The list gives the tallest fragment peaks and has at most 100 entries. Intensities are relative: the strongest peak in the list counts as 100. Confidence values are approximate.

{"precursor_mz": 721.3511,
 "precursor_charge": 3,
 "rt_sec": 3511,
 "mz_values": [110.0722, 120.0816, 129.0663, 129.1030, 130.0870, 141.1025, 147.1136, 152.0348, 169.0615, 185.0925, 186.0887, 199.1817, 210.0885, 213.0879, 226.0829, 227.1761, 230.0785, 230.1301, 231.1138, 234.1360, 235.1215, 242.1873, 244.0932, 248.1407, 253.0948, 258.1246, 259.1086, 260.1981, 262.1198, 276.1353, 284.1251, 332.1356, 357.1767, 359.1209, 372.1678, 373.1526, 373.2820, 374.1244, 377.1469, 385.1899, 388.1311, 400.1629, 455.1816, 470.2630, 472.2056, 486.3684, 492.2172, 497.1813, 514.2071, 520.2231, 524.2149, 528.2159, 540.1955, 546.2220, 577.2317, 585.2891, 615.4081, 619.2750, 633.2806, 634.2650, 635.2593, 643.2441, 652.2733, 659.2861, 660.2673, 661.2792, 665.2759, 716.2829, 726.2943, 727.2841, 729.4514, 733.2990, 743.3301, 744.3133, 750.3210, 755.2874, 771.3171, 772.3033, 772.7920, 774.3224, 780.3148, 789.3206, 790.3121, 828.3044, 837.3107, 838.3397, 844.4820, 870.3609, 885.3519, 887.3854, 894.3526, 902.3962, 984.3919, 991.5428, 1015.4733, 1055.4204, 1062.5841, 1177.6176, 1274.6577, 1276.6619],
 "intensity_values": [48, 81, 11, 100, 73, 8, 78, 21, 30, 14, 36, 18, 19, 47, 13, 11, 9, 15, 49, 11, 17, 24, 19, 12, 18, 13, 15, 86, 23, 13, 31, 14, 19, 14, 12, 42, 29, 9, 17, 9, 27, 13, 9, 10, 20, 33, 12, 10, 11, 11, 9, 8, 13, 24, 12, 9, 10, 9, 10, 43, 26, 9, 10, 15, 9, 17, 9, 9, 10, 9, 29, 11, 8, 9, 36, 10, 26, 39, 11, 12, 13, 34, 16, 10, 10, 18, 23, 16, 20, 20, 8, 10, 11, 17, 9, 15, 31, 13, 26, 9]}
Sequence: [+42.0106]-GQFNFDHPDAFDNELILK 90%
Formula: C99H140N24O31; Calculated monoisotopic mass: 2161.0116 Da; Precursor mass error: +9.2 ppm; Explained intensity: 46%; Bond coverage: 11 of 17; Source protein: Uridine-cytidine kinase 2 (UCK2, Q9BZX2); Order not shown by the fragments: G1-H7
Peak labels:
| m/z | ion |
|---|---|
| 129.1030 | y1-H2O |
| 260.1981 | y2 |
| 120.0816 | imm. F |
| 147.1136 | y1 |
| 130.0870 | y1-NH3 |
| 110.0722 | imm. H |
| 486.3684 | y4 |
| 284.1251 | internal-PDA |
| 1062.5841 | y9 |
| 373.2820 | y3 |
| 729.4514 | y6 |
| 1274.6577 | y11 |
| 242.1873 | y2-H2O |
| 546.2220 | internal-PDAFD |
| 844.4820 | y7 |
| 472.2056 | internal-DNEL |
| 357.1767 | internal-NEL |
| 210.0885 | b2-H2O |
| 991.5428 | y8 |
| 377.1469 | internal-NFD |
| 870.3609 | b7-H2O |
| 359.1209 | internal-DNE |
| 400.1629 | internal-FDH |
| 1177.6176 | y10 |
| 774.3224 | b13(2+) |
| 577.2317 | b10-H2O(2+) |
| 514.2071 | internal-NFDH |
| 733.2990 | b6-H2O |
| 470.2630 | internal-NELI |
| 615.4081 | y5 |
| 660.2673 | internal-PDAFDN |
| 524.2149 | internal-FNFD |

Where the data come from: Organism(s): Homo sapiens. Proteolysis: trypsin. The experiment used HCD for fragmentation.